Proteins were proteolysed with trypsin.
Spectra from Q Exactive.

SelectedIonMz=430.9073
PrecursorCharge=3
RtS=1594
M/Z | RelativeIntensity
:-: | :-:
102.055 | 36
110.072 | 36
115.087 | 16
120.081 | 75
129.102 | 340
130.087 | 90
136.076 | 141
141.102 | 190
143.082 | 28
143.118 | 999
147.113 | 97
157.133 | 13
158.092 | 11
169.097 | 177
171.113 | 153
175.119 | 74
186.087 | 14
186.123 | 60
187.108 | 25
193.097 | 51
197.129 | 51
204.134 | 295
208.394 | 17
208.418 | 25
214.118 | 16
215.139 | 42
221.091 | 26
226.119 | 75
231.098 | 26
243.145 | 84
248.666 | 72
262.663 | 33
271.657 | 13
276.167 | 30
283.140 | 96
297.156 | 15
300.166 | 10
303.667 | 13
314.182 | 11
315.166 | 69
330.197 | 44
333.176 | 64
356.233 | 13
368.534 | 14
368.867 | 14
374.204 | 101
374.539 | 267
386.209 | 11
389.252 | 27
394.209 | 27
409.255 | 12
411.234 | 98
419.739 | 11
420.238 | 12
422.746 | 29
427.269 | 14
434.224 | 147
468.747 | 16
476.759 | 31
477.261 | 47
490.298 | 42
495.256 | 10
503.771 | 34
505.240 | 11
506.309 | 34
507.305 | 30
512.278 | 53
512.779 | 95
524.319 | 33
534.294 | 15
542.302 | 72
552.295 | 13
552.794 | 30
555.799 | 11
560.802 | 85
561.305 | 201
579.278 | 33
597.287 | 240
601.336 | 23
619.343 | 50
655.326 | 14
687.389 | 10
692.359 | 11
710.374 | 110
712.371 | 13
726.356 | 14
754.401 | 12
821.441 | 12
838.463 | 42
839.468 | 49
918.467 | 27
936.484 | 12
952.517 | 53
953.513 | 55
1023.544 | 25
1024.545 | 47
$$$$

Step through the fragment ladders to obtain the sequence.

Charge 3+ and m/z 430.9073 put the neutral mass of the precursor at 1289.700 Da.

y series, reading in from the C-terminus, initial value water plus a proton (19.018):
y1 147.113: +128.095 = K
y2 204.134: +57.021 = G
y3 333.176: +129.042 = E
y4 434.224: +101.048 = T
y5 597.287: +163.063 = Y
y6 710.374: +113.087 = L/I
y7 838.463: +128.089 = K
y8 952.517: +114.054 = N
y9 1023.544: +71.027 = A
Subtract the last y ion from the whole peptide (MH+): 267.16 = a stretch of undetermined residues

Reading, N- to C-terminus: [267.16 Da]ANKLYTEGK (unresolved stretches are given as masses). Any L could be I.

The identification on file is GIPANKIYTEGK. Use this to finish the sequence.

Gap 267.16 -> GIP (267.158)
The peptide's calculated mass is 1289.698 Da.

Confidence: 99%
Matched peaks:
102.055 immonium E
129.102 y(1)-H2O
130.087 y(1)-NH3
136.076 immonium Y
141.102 PA-CO internal
143.118 a(2)
147.113 y(1)
158.092 AN-CO internal
169.097 PA internal
171.113 b(2)
186.087 AN internal
186.123 y(2)-H2O
187.108 y(2)-NH3
204.134 y(2)
231.098 TE internal
243.145 NK internal
283.140 PAN internal
314.182 ANK internal
315.166 y(3)-H2O
333.176 y(3)
374.204 y(10)+++
411.234 PANK internal
419.739 y(7)++
420.238 b(8)-H2O++
427.269 ANKI internal
434.224 y(4)
476.759 y(8)++
512.278 y(9)++
524.319 PANKI internal
552.295 y(10)-NH3++
560.802 y(10)++
579.278 y(5)-H2O
597.287 y(5)
692.359 y(6)-H2O
710.374 y(6)
821.441 y(7)-NH3
838.463 y(7)
839.468 b(8)-H2O
952.517 y(8)
953.513 y(8) isotope
1023.544 y(9)